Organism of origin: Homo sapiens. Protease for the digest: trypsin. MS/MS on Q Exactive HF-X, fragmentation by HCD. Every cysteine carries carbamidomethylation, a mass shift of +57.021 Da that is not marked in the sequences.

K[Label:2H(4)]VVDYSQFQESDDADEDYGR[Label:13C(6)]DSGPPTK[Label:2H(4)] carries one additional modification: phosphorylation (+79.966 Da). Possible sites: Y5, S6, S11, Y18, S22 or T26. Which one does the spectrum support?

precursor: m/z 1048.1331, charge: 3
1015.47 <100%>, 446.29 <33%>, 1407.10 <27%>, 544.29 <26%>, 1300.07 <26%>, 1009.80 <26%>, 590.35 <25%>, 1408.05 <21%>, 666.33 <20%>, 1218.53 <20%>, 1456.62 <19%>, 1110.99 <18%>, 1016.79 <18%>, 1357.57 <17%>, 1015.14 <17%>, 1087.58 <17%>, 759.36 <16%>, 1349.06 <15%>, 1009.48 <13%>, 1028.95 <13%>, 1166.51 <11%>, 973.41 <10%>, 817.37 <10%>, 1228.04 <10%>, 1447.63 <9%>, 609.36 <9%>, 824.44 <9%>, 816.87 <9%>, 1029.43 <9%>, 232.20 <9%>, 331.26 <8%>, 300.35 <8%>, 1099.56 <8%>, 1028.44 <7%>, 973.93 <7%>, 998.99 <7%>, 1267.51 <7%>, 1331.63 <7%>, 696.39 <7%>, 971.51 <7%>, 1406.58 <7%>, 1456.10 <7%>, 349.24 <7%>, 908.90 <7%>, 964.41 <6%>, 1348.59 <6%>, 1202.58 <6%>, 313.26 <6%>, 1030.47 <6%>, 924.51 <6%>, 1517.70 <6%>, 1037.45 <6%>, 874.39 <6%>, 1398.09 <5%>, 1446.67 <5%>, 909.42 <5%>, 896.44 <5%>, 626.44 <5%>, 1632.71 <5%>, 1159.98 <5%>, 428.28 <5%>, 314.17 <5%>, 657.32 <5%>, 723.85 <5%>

The modification is on S11: K[Label:2H(4)]VVDYSQFQES[Phospho]DDADEDYGR[Label:13C(6)]DSGPPTK[Label:2H(4)]. With the modification on S11 there is a fit to b6+ at 696.39, b7+ at 824.44 and b9+ at 1099.56; with it on S6 there is not. The ions b5+ at 609.36, b7+ at 824.44 and b9+ at 1099.56 fit S11 and not Y5. Looking at y10++ at 544.29, y12++ at 666.33 and y10+ at 1087.58, the match is with S11, not with Y18.

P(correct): 99%
Peaks accounted for:
232.20,b2+
313.26,b3-H2O+
314.17,int(VVD)
331.26,b3+
349.24,y3+
428.28,b4-H2O+
446.29,b4+
544.29,y10++
590.35,y6+
609.36,b5+
657.32,y12-H2O++
666.33,y12++
696.39,b6+
723.85,y13++
759.36,y14++
816.87,y15++
817.37,y15++ 13C
824.44,b7+
874.39,y16++
908.90,y17-H3PO4++
924.51,y9+
971.51,b8+
973.41,y18-H3PO4++
1015.47,prec-H3PO4+++
1037.45,y19-H3PO4++
1087.58,y10+
1099.56,b9+
1110.99,y20-H3PO4++
1159.98,y20++
1218.53,y22-H3PO4++
1228.04,b21-H3PO4++
1267.51,y22++
1300.07,b23-H3PO4++
1331.63,y12+
1348.59,b24-H3PO4++
1349.06,b23++
1357.57,y24-H3PO4++
1406.58,y24++
1407.10,y25-H3PO4++
1446.67,y13+
1447.63,b26-H3PO4++
1456.10,y25++
1456.62,y26-H3PO4++
1517.70,y14+
1632.71,y15+